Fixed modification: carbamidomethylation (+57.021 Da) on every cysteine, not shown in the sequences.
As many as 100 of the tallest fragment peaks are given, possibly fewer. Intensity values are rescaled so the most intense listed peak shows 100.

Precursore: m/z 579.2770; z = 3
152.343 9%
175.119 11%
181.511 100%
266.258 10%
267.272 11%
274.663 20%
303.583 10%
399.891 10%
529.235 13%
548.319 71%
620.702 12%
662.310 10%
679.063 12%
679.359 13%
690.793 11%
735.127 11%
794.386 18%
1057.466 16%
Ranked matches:
* MDKYLSGFDMPYLR, 90%
PTMs: none
Formula: C79H118N18O22S2
Intensity explained: 44%
Bonds covered: 4 of 13
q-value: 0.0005
From protein: Globin (CHLRE_16g661300v5, A0A2K3CTJ6)
Position in protein: 81-94
Species: Chlamydomonas reinhardtii
Identified fragments:
y1	175.119
y4++	274.663
b9++	529.235
y4	548.319
y5	679.359
y6	794.386
b9	1057.466

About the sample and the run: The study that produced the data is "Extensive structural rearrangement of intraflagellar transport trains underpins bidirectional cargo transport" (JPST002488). This sample is of Chlamydomonas reinhardtii origin. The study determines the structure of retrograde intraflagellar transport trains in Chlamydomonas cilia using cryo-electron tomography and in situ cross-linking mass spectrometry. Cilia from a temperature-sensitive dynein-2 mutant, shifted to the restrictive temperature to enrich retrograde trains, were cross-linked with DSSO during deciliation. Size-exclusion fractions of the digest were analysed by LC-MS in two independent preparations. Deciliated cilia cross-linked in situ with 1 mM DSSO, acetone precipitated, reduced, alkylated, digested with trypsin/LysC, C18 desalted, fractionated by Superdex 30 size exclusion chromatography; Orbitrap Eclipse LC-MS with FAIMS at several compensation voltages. Protein digestion was performed with trypsin. The mass spectrometer used for acquisition was Orbitrap Eclipse.